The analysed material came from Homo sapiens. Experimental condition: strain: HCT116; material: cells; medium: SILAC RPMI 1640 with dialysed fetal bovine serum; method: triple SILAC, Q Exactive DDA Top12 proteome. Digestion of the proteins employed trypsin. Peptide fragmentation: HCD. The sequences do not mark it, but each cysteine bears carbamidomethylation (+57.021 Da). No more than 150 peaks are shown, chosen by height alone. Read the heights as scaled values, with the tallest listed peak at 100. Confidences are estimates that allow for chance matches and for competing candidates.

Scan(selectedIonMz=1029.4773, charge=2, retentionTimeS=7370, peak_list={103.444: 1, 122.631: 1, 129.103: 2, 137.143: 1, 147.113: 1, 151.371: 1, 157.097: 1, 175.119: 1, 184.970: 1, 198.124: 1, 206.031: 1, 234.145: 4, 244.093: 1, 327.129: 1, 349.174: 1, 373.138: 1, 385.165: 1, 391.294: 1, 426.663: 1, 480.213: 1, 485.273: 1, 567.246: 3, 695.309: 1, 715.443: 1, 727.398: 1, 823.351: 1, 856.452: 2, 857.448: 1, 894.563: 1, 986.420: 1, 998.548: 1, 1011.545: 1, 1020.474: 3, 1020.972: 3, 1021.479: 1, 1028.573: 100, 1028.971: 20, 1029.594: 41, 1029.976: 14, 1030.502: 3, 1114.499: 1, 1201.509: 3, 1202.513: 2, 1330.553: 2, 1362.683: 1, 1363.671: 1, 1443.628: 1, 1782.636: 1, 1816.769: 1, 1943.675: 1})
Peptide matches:
* KINEELESQYQQSMDSK at M+1 (highly likely)
Elemental formula: C85H137N23O34S
Calculated monoisotopic mass: 2055.9419 Da
Cleavages seen: 13 of 16
Fragment ions:
- y2, 234.145
- precursor-NH3++, 1020.474
- y5, 567.246
- precursor-NH3++ isotope, 1020.972
- y10, 1201.509
- b7, 856.452
- y1-H2O, 129.103
- y10 isotope, 1202.513
- y11, 1330.553
- y3, 349.174
- internal NEE, 373.138
- y12, 1443.628
- b7 isotope, 857.448
- y8, 986.420
- y7, 823.351
- y9, 1114.499
- precursor-NH3++ 2nd isotope, 1021.479
- y4, 480.213
- internal NE, 244.093
- y1, 147.113
- b6, 727.398
- b4, 485.273
- y6, 695.309